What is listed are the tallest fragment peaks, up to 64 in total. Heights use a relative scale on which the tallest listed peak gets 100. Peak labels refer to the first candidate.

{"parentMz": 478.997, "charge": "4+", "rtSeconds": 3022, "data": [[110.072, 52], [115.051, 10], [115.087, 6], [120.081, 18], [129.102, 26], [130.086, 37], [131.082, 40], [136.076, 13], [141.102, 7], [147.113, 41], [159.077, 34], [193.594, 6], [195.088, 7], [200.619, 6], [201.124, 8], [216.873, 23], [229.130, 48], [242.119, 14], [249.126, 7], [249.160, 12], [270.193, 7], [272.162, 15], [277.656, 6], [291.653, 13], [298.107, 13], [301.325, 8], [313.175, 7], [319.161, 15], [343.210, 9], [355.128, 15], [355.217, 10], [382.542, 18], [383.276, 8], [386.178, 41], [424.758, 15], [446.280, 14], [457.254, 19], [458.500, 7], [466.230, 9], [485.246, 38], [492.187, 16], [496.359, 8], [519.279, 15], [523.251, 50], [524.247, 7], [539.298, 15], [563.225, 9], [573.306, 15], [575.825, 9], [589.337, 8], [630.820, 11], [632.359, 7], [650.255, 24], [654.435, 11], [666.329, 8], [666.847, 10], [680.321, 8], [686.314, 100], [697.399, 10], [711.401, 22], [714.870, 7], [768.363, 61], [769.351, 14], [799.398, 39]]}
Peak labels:
- 147.11: y1+ +K
- 298.11: y2+ +C[Trioxidation]
- 355.13: y3+ +G
- 492.19: y4+ +H
- 563.23: y5+ +A
- 650.26: y6+ +S
- 573.31: y10++
- 382.54: y10+++
- 630.82: y11++ +D
- 714.87: y13++ +PA
- 115.05: b2+ +GG
- 386.18: b4+ +DR
- 193.59: b4++
- 485.25: b5+ +V
- 291.65: b6++ +P
- 768.36: b8+ +AD
- 519.28: b10++ +LR
- 575.83: b11++ +I
- 632.36: b12++ +I
- 711.40: b14++ +SA
- 539.30: b16+++ +HG
- 129.10: y1-H2O+
- 130.09: y1-NH3+
- 457.25: a5+
- 131.08: internal SA-CO
- 159.08: internal SA
- 195.09: internal HG
- 201.12: internal IS
- 270.19: internal LR
- 272.16: internal ISA
- 383.28: internal LRI
- 496.36: internal LRII
- 110.07: imm H
Match: GGDRVPADLRIISAHGC[Trioxidation]K - 90%
Intensity explained: 56%; Taxon: Mus musculus; Neutral mass: 1911.959 Da; Residues whose order the peaks leave open: D3-R4, L9-R10

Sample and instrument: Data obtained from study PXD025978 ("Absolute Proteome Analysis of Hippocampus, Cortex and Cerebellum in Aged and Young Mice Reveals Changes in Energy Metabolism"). Species of origin: Mus musculus. Sample conditions: strain: C57BL/10J; extract: SDS lysate, MED FASP LysC and trypsin digest. Proteolysis was carried out with trypsin. Mass spectrometer Q Exactive HF, fragmentation HCD.